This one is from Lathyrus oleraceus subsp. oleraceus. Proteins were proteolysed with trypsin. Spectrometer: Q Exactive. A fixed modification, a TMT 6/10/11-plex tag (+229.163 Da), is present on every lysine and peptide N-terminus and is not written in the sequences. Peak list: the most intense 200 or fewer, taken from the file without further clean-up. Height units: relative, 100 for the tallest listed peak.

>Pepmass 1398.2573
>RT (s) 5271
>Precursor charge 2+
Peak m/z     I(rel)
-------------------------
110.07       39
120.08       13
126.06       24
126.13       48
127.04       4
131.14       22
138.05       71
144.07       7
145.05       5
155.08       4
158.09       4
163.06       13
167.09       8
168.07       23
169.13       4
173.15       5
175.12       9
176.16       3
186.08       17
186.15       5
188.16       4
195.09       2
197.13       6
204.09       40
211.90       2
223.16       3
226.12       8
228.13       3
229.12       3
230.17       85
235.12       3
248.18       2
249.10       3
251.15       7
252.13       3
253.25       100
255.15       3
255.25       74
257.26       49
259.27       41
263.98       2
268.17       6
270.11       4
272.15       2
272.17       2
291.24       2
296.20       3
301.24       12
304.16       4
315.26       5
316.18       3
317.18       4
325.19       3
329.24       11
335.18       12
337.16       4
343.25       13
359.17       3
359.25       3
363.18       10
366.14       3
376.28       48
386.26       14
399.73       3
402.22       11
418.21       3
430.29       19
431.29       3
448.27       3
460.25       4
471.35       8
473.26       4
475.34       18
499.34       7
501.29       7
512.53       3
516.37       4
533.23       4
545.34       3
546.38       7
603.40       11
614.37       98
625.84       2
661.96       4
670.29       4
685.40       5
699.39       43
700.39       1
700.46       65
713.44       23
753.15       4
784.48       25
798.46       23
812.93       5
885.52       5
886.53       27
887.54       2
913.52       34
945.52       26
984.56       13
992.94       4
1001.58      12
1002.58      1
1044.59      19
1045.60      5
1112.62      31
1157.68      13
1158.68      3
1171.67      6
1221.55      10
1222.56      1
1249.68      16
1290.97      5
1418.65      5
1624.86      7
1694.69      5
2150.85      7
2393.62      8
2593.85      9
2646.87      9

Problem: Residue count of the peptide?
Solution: Number of residues: 22.

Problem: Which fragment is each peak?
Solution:
mz,ion
614.37,b4
230.17,cleaved tag
700.46,y5
126.13,reporter
376.28,y1
110.07,immonium H
913.52,b7
1112.62,b9
886.53,y6
784.48,b6
713.44,b5
131.14,reporter
475.34,y2
1249.68,b10
386.26,b2
120.08,immonium F
984.56,b8
301.24,a1
603.40,y4
329.24,b1
226.12,internal PGA
471.35,a3
546.38,y3
1624.86,b13
499.34,b3
1171.67,y9
885.52,a7
812.93,b13^2
337.16,internal AQH
228.13,internal GAV
325.19,internal PGAV
359.25,y1-NH3
887.54,y6+i

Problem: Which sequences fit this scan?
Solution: VGLDVAEAQHLFDGLDWPGAVK [99%]

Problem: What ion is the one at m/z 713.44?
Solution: m/z 713.44 is labelled b5, which refers to the first 5 residues (VGLDV), charge 1+.

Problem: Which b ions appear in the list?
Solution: b1, b2, b3, b4, b5, b6, b7, b8, b9, b10 and b13.

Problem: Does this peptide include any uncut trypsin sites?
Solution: Zero.